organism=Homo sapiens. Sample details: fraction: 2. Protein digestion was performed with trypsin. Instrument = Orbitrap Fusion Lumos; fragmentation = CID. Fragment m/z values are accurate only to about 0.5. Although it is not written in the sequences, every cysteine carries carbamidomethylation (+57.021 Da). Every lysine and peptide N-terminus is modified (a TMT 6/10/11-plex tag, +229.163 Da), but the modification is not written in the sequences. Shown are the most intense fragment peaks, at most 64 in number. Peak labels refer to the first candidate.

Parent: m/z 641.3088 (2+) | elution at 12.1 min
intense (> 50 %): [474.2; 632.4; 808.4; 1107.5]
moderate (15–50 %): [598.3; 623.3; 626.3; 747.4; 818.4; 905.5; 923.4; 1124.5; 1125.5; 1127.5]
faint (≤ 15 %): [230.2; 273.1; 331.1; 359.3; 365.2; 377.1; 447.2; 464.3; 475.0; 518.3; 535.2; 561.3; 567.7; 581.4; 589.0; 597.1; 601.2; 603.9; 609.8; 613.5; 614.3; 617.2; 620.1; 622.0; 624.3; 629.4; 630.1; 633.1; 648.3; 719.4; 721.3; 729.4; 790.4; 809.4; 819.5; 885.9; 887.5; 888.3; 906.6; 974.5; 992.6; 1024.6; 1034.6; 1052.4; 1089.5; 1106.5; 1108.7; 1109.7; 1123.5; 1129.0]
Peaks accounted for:
377.1: y3 +SDR
464.3: y4 +S
535.2: y5 +A
721.3: y7 +SV
808.4: y8 +S
923.4: y9 +D
359.3: b1 +E
474.2: b2 +D
561.3: b3 +S
648.3: b4 +S
747.4: b5 +V
818.4: b6 +A
905.5: b7 +S
992.6: b8 +S
1107.5: b9 +D
273.1: y2-NH3
447.2: y4-NH3
518.3: y5-NH3
617.2: y6-NH3
729.4: b5-H2O
887.5: b7-H2O
974.5: b8-H2O
1089.5: b9-H2O
331.1: a1
632.4: precursor-H2O^2+
475.0: b2 iso1
809.4: y8 iso1
819.5: b6 iso1
906.6: b7 iso1
1108.7: b9 iso1
Proposed sequence: EDSSVASSDR (prob. 99%)
Modified residues: only the fixed ones | Formula: C47[13C]4H85N14[15N]O23 | Share of listed intensity explained: 68% | Source protein: Transcription regulator protein BACH1 (BACH1, O14867) | Residues: 377-386 | Taxon: Homo sapiens | Order not shown by the fragments: none